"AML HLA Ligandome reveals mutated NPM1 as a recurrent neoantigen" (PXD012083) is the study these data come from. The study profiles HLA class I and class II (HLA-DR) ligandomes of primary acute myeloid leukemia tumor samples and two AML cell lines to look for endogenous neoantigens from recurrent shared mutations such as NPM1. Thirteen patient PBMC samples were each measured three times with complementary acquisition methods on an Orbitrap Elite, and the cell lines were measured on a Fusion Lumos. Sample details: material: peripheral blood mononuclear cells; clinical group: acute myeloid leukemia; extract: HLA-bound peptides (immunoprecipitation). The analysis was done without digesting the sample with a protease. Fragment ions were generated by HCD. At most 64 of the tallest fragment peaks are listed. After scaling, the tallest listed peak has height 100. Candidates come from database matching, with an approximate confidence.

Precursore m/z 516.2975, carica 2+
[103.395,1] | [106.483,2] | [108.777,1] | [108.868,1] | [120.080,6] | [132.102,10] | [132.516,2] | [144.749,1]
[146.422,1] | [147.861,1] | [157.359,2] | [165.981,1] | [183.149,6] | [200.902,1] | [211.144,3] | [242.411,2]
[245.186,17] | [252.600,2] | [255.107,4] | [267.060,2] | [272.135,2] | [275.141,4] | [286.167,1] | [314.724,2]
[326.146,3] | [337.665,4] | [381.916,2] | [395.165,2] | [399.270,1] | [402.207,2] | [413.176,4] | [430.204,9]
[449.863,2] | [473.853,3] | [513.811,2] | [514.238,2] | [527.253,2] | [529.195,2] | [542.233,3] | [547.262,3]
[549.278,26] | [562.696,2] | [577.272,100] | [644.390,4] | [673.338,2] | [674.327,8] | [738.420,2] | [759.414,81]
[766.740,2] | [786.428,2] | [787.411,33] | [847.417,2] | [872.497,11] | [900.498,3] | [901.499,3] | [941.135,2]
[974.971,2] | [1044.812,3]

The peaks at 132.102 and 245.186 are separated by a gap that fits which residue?
Observed difference: 113.084. Matching residue: leucine or isoleucine (L/I). Residue mass: 113.084.

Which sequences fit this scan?
#1 DRASFPILL | very strong

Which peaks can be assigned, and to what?
132.102 [y1], 245.186 [y2], 272.135 [b2], 430.204 [b4], 577.272 [b5], 674.327 [b6], 337.665 [b6++], 787.411 [b7], 900.498 [b8], 255.107 [b2-NH3], 326.146 [b3-NH3], 413.176 [b4-NH3], 402.207 [a4], 549.278 [a5], 759.414 [a7], 872.497 [a8], 183.149 [int. PI-CO], 211.144 [int. PI], 120.080 [Imm-F], 901.499 [b8 13C]

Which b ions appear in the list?
b2, b4, b5, b6, b7 and b8.

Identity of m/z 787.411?
Peak m/z 787.411 -> b7: the first 7 residues (DRASFPI), charge 1+.

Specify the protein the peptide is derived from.
Inositol 1,4,5-trisphosphate-gated calcium channel ITPR2 (ITPR2, Q14571), residues 1348 to 1356.